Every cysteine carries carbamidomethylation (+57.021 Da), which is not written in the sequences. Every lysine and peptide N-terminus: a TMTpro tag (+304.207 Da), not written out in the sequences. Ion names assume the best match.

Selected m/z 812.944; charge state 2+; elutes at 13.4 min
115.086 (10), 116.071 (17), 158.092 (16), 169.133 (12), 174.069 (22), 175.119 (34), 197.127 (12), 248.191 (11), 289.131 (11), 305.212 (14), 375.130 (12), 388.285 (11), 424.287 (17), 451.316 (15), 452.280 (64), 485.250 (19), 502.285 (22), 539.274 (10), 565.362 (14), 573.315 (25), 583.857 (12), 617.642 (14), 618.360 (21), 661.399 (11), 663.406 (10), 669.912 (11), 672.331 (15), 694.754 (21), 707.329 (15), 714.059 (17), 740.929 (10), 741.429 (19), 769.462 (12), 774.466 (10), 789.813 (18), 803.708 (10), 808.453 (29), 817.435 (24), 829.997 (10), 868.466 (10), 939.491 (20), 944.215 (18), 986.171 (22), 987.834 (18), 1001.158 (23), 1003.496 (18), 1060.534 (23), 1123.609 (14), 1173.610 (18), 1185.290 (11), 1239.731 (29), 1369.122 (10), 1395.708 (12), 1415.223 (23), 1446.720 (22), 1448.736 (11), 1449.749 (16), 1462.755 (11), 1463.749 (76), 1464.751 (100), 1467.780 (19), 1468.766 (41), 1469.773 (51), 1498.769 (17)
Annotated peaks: y1 +R 175.12; y4 +PVM 502.29; y5 +A 573.32; y7 +MI 817.44; y9 +NE 1060.53; y10 +L 1173.61; b1 +F 452.28; b2 +L 565.36; b4 +NE 808.45; b5 +M 939.49; b7 +IA 1123.61; y1-NH3 158.09; y2-NH3 289.13; y4-NH3 485.25; b3-H2O 661.40; a1 424.29; int. NEM 375.13; whole tag 305.21
Best candidate: FLNEMIAPVMR
P(correct): 99%
Modified residues: only the fixed ones
Chemical formula: C67[13C]7H122N16[15N]2O18S2
Explained intensity: 30%
Cleavages seen: 7 of 10
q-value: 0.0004
From protein: Prenylcysteine oxidase 1 (PCYOX1, Q9UHG3)
Position in protein: 212-222
Species: Homo sapiens
Observed mass: 1623.873 Da
Residues whose order the peaks leave open: N3-E4, P8-M10

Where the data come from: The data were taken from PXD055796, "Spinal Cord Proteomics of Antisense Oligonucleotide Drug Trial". Sample organism: Homo sapiens. Experimental condition: run type: fraction series; material: spinal cord tissue; extract: high-pH reversed-phase peptide fraction; fraction: 28. Cleaved with trypsin. Setup: Orbitrap Astral, HCD.